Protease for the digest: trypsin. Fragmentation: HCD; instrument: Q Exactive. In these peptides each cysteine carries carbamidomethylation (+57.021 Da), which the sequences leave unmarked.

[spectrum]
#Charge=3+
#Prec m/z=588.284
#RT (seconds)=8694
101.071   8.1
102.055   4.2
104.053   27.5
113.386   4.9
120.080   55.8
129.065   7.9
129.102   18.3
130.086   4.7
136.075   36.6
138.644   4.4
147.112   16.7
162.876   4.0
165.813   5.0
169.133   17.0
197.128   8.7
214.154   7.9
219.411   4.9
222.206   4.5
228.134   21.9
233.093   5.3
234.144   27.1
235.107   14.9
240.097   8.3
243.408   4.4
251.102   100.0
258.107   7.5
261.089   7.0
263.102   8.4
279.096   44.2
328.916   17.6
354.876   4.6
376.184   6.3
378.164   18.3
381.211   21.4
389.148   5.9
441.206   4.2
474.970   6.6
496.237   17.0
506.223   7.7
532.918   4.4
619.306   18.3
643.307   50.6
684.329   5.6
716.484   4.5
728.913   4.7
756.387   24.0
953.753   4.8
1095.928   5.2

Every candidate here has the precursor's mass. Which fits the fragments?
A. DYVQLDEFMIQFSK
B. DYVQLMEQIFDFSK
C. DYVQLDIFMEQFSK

(B)
b and y ions with a match: 7 for A, 10 for B and 7 for C.

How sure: 0.99
Peak identities:
251.102  a2
120.080  F immonium
643.307  y5
279.096  b2
136.075  Y immonium
104.053  M immonium
234.144  y2
756.387  y6
228.134  VQ internal
381.211  y3
129.102  y1-H2O
619.306  b5
378.164  b3
496.237  y4
147.112  y1
235.107  FS internal
263.102  FD internal
240.097  EQ-H2O internal
101.071  Q immonium
506.223  b4
258.107  EQ internal
261.089  b2-H2O
376.184  IFD internal
389.148  MEQ internal
684.329  y11-H2O++
130.086  y1-NH3
102.055  E immonium